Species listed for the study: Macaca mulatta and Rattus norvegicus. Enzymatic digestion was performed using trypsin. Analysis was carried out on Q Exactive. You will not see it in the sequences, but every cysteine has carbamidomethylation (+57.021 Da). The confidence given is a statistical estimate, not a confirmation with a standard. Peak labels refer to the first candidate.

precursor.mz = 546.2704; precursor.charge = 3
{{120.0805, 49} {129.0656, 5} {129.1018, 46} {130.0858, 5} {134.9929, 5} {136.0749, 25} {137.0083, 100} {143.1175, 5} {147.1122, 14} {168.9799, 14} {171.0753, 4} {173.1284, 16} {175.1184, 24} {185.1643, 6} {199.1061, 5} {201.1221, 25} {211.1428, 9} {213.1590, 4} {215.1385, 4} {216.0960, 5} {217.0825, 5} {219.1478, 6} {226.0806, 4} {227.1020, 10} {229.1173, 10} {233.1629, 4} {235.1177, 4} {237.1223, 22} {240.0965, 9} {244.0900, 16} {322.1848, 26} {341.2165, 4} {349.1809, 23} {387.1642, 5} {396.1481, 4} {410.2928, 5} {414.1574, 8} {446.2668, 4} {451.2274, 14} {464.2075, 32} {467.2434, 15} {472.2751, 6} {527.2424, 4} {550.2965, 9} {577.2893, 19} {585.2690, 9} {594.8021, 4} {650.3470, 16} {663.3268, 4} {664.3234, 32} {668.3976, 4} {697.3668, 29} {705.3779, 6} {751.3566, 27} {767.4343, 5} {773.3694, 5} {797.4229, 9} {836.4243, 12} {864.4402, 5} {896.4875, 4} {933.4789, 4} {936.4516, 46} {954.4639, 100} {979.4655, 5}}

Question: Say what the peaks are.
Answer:
  175.1184 y1 +R
  349.1809 y3 +SS
  464.2075 y4 +D
  577.2893 y5 +I
  664.3234 y6 +S
  751.3566 y7 +S
  864.4402 y8 +L
  979.4655 y9 +D
  697.3668 y13++
  244.0900 b2 +NE
  773.3694 b7
  594.8021 y11-NH3++
  226.0806 b2-H2O
  414.1574 b4-H2O
  527.2424 b5-H2O
  216.0960 a2

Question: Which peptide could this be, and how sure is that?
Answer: NESTLLDLSSIDSSR, high

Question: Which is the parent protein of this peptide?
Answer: BTB/POZ domain-containing protein 8 (C1H1orf146, A0A5F8A6B3, Macaca mulatta), residues 1681 to 1695 (other genes whose proteins hold it: 2).

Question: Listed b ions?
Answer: b2 and b7.

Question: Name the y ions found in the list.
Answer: y1, y3, y4, y5, y6, y7, y8, y9 and y13.